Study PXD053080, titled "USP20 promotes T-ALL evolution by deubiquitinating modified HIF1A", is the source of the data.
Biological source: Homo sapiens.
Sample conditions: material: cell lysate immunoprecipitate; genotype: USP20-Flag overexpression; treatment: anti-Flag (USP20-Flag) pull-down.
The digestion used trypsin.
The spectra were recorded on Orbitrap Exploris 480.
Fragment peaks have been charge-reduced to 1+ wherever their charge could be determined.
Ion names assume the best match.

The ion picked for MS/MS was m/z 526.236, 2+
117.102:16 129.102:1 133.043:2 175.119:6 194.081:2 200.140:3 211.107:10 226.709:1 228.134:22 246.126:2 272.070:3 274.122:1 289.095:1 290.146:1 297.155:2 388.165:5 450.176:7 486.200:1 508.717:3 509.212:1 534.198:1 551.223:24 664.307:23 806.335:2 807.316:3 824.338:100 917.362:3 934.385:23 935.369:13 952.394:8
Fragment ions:
y1+ +R: 175.119
y2+ +D: 290.146
y3+ +C(cam): 450.176
y4+ +T: 551.223
y5+ +L: 664.307
y6+ +C(cam): 824.338
y7+ +Q: 952.394
b2+ +VQ: 228.134
b3+ +C(cam): 388.165
y4-NH3+: 534.198
y6-H2O+: 806.335
y6-NH3+: 807.316
y7-H2O+: 934.385
y7-NH3+: 935.369
b2-NH3+: 211.107
a2+: 200.140
C(cam)L-CO internal: 246.126
C(cam)L internal: 274.122
QC(cam) internal: 289.095
Imm-C(cam): 133.043
Top hit: VQC(cam)LTC(cam)DR [very high]
Mods: carbamidomethylation on C3 and carbamidomethylation on C6 | Calculated mass: 1050.4587 Da | Share of listed intensity explained: 88% | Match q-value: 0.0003 | Neutral mass: 1050.457 Da | Residues the ladder does not order: none